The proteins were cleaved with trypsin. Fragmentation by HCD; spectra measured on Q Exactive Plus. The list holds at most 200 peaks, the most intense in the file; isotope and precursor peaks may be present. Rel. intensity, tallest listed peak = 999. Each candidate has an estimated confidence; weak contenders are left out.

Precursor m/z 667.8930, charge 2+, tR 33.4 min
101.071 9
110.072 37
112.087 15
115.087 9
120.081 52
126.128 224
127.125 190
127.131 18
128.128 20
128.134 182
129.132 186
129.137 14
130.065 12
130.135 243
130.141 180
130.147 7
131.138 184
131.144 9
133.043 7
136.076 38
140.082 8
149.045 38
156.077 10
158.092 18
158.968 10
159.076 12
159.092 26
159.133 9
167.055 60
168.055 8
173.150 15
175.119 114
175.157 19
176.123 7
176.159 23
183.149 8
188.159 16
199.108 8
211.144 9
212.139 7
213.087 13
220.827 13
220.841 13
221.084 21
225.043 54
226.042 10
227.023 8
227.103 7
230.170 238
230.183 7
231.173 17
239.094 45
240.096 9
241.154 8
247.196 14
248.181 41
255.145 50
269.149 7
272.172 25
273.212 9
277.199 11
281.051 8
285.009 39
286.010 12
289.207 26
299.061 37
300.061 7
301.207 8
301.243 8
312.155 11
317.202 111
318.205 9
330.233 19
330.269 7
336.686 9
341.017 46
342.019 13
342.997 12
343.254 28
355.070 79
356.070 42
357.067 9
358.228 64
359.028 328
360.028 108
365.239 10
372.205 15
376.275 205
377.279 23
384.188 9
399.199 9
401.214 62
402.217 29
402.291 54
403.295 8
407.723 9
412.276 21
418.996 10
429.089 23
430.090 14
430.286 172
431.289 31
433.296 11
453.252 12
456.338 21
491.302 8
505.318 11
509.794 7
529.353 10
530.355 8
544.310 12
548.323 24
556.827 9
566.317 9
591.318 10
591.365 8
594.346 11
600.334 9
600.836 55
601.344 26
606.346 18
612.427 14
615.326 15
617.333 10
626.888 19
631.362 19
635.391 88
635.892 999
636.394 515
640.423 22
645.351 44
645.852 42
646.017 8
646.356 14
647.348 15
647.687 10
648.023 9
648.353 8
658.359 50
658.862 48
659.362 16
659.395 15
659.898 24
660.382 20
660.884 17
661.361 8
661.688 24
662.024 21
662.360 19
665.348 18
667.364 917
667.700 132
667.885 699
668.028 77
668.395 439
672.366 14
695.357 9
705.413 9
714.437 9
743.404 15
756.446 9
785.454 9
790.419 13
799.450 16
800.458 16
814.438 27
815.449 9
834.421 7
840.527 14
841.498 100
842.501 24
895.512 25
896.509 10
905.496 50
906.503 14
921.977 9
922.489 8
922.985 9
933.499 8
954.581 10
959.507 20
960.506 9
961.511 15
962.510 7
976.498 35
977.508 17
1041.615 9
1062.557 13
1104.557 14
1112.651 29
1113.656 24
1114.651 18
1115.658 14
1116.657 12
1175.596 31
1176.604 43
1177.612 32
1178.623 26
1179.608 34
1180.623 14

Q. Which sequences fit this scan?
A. [+229.1629]-SLPLM[+15.9949]GDK[+229.1629], probability 99%

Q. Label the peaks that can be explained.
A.
ion	m/z
reporter ion	126.128
reporter ion	127.125
reporter ion	127.131
reporter ion	128.128
reporter ion	128.134
reporter ion	129.132
reporter ion	129.137
reporter ion	130.135
reporter ion	130.141
reporter ion	130.147
reporter ion	131.138
reporter ion	131.144
whole tag	230.170
whole tag isotope	231.173
a1	289.207
b1	317.202
b1 isotope	318.205
y1	376.275
y1 isotope	377.279
a2	402.291
a2 isotope	403.295
b2-H2O	412.276
b2	430.286
b2 isotope	431.289
y6 2+	453.252
y2	491.302
y7 2+	509.794
y3	548.323
a4	612.427
y4-CH4SO	631.362
precursor-CH4SO 2+	635.892
precursor-CH4SO 2+ isotope	636.394
b4	640.423
y4	695.357
y6-CH4SO	841.498
y6-CH4SO isotope	842.501
b7-CH4SO	895.512
b7-CH4SO isotope	896.509
y6	905.496
y6 isotope	906.503
y7-CH4SO	954.581
b7	959.507
b7 isotope	960.506